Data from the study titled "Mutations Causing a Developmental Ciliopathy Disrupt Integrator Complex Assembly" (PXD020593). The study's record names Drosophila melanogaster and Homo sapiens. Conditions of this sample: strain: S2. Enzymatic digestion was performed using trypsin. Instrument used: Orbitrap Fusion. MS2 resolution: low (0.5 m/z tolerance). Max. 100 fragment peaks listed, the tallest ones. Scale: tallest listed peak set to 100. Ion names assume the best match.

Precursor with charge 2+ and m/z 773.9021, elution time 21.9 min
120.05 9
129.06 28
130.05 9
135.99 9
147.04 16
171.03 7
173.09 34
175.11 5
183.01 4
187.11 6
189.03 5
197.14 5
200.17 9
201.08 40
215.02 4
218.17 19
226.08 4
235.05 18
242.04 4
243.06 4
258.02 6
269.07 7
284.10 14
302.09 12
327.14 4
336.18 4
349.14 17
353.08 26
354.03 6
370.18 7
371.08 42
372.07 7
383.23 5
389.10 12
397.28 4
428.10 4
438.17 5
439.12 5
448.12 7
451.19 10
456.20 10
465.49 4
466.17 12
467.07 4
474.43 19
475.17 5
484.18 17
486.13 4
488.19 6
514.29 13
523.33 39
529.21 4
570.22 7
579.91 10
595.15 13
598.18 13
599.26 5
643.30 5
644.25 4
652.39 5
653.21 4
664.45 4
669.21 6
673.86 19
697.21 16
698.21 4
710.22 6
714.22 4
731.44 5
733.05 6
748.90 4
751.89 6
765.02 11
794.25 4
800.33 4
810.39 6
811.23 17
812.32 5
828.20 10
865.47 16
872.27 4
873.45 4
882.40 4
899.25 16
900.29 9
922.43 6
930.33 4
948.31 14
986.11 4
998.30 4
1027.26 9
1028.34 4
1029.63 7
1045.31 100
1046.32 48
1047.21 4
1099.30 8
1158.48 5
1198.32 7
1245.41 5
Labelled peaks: 120.05 immonium F, 129.06 y1-H2O, 147.04 y1, 173.09 a2, 183.01 b2-H2O, 200.17 y2-H2O, 201.08 b2, 218.17 y2, 284.10 b3-H2O, 302.09 b3, 349.14 y3, 371.08 b4-H2O, 372.07 b4-H2O isotope, 389.10 b4, 448.12 y4, 484.18 b5-H2O, 514.29 y9-H2O++, 523.33 y9++, 579.91 y10++, 595.15 y5, 673.86 y12++, 710.22 y6, 765.02 parent-H2O++, 794.25 y7-NH3, 811.23 y7, 812.32 y7 isotope, 930.33 y8-H2O, 948.31 y8, 1045.31 y9, 1046.32 y9 isotope, 1158.48 y10, 1245.41 y11
Peptide candidates:
1) SLTSLPHTDFVMAK (confidence 0.99)
Modifications: none | Elemental formula: C69H111N17O21S | Error: +2.3 ppm | Share of listed intensity explained: 56% | Bonds covered: 12 of 13 | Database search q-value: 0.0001 | From protein: Eukaryotic translation initiation factor 3 subunit K (eIF3k, Q9W2D9) | Residues: 77-90 | Order taken from the database: S1-L2